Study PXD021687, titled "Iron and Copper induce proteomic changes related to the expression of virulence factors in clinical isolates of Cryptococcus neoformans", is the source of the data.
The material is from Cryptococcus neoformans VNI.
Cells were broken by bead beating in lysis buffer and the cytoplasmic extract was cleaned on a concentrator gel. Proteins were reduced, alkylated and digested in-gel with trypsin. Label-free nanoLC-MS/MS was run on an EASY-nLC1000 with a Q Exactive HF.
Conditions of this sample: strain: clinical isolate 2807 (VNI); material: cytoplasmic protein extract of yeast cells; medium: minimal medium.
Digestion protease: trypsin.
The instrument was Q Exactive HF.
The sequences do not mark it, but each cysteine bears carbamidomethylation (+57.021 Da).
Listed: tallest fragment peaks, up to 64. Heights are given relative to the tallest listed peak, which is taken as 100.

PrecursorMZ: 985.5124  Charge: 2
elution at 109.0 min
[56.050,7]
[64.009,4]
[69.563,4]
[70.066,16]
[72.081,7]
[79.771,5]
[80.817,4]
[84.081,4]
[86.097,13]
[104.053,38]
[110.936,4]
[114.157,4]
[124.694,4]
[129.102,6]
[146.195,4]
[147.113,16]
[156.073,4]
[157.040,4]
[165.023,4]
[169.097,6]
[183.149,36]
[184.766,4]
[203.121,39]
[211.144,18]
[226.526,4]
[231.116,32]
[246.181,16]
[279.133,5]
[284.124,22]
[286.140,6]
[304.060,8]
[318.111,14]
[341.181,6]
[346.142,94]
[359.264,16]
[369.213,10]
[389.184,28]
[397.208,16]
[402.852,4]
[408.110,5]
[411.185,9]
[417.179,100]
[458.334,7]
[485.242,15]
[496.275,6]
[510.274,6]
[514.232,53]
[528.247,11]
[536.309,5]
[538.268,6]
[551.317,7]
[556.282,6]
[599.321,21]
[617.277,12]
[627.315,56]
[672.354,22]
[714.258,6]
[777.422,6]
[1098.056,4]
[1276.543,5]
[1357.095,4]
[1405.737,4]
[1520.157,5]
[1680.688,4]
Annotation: {"y1": 147.11, "y2": 246.18, "y3": 359.26, "y4": 458.33, "y12++": 672.35, "y14++": 777.42, "b2": 231.12, "b3": 346.14, "b4": 417.18, "b5": 514.23, "b6": 627.32, "y1-H2O": 129.10, "a2": 203.12, "a4": 389.18, "a6": 599.32, "int AP": 169.10, "int PI-CO": 183.15, "int PI": 211.14, "int DAP": 284.12, "int VDA": 286.14, "int DAPI": 397.21, "int PIPDI": 536.31, "imm. P": 70.07, "imm. V": 72.08, "imm. K-NH3": 84.08, "imm. L/I": 86.10, "imm. M": 104.05}
Peptide call: MVDAPIPDITQDTDVIVK - 99%
PTMs: none
Theoretical neutral mass: 1969.0078 Da
Error: +1.2 ppm
Backbone bonds with an ion: 9 of 17
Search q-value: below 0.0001
Species: Cryptococcus neoformans
Residues whose order the peaks leave open: M1-V2, P7-D14